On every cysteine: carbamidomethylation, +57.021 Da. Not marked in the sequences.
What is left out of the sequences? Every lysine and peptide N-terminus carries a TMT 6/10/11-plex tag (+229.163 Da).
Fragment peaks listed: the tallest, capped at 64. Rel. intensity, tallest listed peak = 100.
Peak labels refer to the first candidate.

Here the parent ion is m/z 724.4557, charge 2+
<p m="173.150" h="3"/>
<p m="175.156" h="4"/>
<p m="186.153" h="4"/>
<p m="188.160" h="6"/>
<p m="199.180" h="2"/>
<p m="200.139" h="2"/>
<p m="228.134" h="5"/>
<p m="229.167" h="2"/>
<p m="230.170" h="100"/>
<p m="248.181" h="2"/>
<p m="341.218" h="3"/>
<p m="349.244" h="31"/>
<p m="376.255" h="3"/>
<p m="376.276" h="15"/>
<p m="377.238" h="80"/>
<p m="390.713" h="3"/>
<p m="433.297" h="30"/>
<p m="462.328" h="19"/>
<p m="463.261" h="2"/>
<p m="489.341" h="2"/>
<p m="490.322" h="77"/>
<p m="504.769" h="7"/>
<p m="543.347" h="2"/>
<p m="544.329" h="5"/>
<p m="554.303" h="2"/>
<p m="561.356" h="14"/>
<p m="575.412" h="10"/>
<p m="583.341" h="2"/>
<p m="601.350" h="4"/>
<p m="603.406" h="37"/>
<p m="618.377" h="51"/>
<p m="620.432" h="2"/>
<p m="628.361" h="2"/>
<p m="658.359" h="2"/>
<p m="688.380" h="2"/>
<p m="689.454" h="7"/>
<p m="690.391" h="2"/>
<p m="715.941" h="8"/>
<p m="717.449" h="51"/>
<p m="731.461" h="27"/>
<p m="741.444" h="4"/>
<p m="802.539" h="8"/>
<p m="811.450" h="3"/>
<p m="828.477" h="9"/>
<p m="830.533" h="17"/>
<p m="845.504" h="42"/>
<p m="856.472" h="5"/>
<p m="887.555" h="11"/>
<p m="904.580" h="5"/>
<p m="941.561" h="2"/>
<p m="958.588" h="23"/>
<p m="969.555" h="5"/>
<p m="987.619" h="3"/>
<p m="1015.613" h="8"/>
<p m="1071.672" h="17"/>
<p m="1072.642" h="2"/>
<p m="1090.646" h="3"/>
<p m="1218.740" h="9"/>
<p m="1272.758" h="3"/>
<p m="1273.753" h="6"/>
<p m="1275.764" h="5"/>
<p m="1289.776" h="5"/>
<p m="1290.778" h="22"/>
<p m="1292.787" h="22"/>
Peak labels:
  376.28 y1
  433.30 y2
  561.36 y3
  618.38 y4
  731.46 y5
  845.50 y6
  958.59 y7
  1071.67 y8
  377.24 b1
  490.32 b2
  603.41 b3
  717.45 b4
  830.53 b5
  887.56 b6
  1015.61 b7
  1072.64 b8
  543.35 y3-H2O
  544.33 y3-NH3
  601.35 y4-NH3
  828.48 y6-NH3
  941.56 y7-NH3
  349.24 a1
  462.33 a2
  575.41 a3
  689.45 a4
  802.54 a5
  987.62 a7
  715.94 prec-NH3++
  200.14 IN-CO internal
  228.13 IN internal
  341.22 LIN internal
  230.17 intact tag
Sequences that fit: {"FLINLGQGK": 0.99}
Calculated mass: 1446.8964 Da
Explained intensity: 83%
Observed mass: 1446.897 Da

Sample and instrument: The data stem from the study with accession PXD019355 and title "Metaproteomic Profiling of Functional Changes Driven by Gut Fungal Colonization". Biological source: Mus musculus. Recorded for this sample: material: jejunal tissue. The protease here was trypsin. How were the spectra acquired? On Orbitrap Fusion Lumos, using HCD.